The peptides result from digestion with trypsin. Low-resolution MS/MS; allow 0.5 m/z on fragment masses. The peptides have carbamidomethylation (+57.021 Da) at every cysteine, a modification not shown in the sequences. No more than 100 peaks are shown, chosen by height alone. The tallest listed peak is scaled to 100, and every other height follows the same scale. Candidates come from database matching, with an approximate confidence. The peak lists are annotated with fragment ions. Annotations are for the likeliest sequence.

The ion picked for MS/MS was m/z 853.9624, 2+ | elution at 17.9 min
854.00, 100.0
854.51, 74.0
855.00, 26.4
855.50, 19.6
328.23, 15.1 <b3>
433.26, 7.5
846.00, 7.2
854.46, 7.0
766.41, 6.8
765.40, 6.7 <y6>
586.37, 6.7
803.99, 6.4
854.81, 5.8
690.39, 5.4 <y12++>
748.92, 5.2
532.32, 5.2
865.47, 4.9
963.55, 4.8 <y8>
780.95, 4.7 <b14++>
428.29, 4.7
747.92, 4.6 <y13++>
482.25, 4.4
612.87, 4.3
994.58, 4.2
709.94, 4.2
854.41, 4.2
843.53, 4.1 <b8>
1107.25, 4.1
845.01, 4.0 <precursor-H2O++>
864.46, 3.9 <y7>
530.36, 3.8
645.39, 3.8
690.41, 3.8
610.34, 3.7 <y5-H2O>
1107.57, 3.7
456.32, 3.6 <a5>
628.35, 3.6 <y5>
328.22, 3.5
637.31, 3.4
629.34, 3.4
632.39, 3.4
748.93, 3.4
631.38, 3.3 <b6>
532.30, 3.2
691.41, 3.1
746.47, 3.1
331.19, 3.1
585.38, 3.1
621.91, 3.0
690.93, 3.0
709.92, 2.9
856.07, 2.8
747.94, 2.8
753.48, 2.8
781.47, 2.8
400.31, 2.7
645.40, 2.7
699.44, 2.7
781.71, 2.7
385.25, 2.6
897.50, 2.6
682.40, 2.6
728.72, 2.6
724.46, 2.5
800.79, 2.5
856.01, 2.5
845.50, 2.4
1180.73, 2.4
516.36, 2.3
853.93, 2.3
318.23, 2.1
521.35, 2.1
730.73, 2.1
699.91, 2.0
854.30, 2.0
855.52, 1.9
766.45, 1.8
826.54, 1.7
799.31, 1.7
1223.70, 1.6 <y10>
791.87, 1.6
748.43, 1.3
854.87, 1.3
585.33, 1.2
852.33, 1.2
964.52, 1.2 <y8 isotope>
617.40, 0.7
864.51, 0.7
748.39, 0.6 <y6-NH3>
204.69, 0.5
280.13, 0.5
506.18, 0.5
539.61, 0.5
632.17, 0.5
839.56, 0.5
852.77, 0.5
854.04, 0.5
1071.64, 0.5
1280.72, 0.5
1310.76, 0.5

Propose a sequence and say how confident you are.
LVDVGFLVVHQTHDK (0.99)

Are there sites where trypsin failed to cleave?
Zero.

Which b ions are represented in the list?
b3, b6, b8 and b14.

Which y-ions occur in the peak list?
y5, y6, y7, y8, y10, y12 and y13.